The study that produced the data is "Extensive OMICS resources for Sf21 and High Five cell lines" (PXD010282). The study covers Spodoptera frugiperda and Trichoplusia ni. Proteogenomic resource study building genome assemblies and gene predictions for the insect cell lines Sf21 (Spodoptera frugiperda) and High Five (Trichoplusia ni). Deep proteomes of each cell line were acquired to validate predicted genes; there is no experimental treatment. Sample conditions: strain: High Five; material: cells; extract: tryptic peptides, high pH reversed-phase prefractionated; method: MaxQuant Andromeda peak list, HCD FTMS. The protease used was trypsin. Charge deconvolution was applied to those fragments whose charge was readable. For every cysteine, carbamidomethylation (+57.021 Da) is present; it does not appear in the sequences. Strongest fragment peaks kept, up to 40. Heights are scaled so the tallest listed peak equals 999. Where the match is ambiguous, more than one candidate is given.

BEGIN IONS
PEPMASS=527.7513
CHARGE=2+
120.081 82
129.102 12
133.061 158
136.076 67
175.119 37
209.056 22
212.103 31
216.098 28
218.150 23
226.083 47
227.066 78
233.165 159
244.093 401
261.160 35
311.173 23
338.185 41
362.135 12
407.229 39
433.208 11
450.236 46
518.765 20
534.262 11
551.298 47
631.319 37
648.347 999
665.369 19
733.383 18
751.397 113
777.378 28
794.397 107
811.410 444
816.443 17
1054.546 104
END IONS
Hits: {"DQYPNVYR": "near certain, 99%"}
Monoisotopic mass: 1053.4880 Da; Error: +0.1 ppm; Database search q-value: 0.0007; Neutral mass: 1053.488 Da
Ions assigned: 136.08 immonium Y; 175.12 y1; 212.10 internal PN; 216.10 a2; 226.08 b2-H2O; 227.07 b2-NH3; 244.09 b2; 311.17 internal PNV; 338.19 y2; 534.26 y4-NH3; 551.30 y4; 631.32 y5-NH3; 648.35 y5; 811.41 y6